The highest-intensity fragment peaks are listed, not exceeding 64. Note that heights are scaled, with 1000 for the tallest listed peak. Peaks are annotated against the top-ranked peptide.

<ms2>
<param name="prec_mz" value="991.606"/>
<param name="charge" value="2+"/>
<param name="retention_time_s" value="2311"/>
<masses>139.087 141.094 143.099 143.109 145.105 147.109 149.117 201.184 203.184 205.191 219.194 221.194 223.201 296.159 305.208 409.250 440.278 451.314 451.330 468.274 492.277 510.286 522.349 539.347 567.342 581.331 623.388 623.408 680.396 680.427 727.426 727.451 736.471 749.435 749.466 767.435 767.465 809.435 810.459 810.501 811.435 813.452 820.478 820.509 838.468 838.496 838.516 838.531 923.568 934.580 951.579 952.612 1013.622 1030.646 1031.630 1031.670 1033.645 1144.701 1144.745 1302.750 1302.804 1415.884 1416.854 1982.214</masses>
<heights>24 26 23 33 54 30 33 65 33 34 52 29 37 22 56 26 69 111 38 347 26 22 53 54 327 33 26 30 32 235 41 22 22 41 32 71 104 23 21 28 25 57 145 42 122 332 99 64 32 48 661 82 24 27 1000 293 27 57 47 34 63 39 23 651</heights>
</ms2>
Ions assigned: 451.314 y1; 522.349 y2; 623.408 y3; 934.580 y6; 1031.630 y7; 1144.745 y8; 1302.804 y10; 1415.884 y11; 468.274 b1; 567.342 b2; 680.427 b3; 767.465 b4; 838.496 b5; 951.579 b6; 820.509 y5-NH3; 1013.622 y7-H2O; 749.466 y12-NH3++; 820.478 b5-H2O; 440.278 a1; 539.347 a2; 810.501 a5; 1982.214 parent; 296.159 PPT internal; 581.331 PPTLTA internal
Hits:
1) [iTRAQ8plex]-YVISAIPPTLTAK[iTRAQ8plex]	0.99
Modifications: an iTRAQ 8-plex tag on the N-terminus and an iTRAQ 8-plex tag on K13
Share of listed intensity explained: 70%
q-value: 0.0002
Source protein: Amine oxidase (MAOA, A0ABI7VU70)
Neutral mass: 1981.197 Da
Residues the ladder does not order: P8-L10

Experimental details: Sample: Felis catus. Recorded for this sample: time: 7 days post-infection. Cleavage enzyme: trypsin. The data come from TripleTOF 5600.